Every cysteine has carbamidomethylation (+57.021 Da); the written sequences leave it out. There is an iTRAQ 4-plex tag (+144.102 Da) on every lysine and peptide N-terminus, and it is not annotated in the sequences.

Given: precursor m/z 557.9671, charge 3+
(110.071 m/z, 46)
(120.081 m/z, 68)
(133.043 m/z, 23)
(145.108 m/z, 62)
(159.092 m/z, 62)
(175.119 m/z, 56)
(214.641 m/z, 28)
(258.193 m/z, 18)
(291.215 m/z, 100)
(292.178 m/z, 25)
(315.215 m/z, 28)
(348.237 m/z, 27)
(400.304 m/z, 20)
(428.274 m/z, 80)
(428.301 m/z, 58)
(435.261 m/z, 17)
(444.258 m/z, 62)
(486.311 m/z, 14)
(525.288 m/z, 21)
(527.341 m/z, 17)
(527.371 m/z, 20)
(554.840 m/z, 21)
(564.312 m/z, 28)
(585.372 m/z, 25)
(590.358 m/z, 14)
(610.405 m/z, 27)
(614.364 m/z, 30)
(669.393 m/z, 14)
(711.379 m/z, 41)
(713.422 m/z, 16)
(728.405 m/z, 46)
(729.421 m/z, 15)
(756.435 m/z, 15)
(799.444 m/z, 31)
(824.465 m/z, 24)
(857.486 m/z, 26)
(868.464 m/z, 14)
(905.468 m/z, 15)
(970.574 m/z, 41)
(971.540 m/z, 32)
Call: IADLGNACWVHK
P(correct): 99%
Modifications: only the fixed ones
Molecular formula: C69[13C]6H118N20[15N]2O19S
Calculated monoisotopic mass: 1670.8806 Da
Precursor mass error: -0.7 ppm
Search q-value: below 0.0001
Residues the ladder does not order: A2-D3, L4-G5
Interpreted peaks:
m/z 291.215: y1
m/z 428.274: y2
m/z 214.641: y2^2
m/z 527.341: y3
m/z 713.422: y4
m/z 258.193: b1
m/z 444.258: b3
m/z 614.364: b5
m/z 728.405: b6
m/z 799.444: b7
m/z 711.379: b6-NH3
m/z 110.071: Imm-H
m/z 133.043: Imm-C(cam)
m/z 159.092: Imm-W
m/z 145.108: whole tag

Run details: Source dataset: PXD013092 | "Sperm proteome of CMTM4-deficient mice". Taxon: Mus musculus. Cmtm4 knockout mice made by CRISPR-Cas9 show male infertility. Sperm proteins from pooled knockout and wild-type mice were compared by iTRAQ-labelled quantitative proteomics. Conditions of this sample: material: sperm; itraq mix: Cmtm4 knockout and wild type. Cleavage enzyme: trypsin. MS used: Q Exactive.